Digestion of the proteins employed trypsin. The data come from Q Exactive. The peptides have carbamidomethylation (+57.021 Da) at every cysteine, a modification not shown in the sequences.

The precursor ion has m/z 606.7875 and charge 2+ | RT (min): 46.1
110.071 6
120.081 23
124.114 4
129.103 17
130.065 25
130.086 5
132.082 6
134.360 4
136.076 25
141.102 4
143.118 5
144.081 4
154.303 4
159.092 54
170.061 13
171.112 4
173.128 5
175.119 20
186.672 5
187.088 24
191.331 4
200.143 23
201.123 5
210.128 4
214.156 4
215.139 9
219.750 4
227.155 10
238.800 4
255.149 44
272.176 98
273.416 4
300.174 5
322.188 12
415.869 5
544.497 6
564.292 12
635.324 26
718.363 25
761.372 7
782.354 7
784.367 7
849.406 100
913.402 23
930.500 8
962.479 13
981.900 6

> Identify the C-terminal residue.
R (arginine).

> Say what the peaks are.
m/z 175.119: y1 +R
m/z 322.188: y2 +F
m/z 564.292: y4 +NQ
m/z 635.324: y5 +A
m/z 782.354: y6 +M[Oxidation]
m/z 913.402: y7 +M
m/z 300.174: b2 +WI
m/z 718.363: y6-CH4SO
m/z 849.406: y7-CH4SO
m/z 272.176: a2
m/z 120.081: imm(F)
m/z 159.092: imm(W)

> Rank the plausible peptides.
WIMM[Oxidation]ANQFR
How sure: very likely
Runners-up: WIM[Oxidation]MANQFR (long shot)
Positional isomers that this scan does not fully resolve.

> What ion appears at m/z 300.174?
The ion at m/z 300.174 is b2, corresponding to the first 2 residues (WI), charge 1+.

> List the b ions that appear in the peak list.
b2.

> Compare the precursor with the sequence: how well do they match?
The m/z should be 606.7863 in theory, so the error is +2.0 ppm.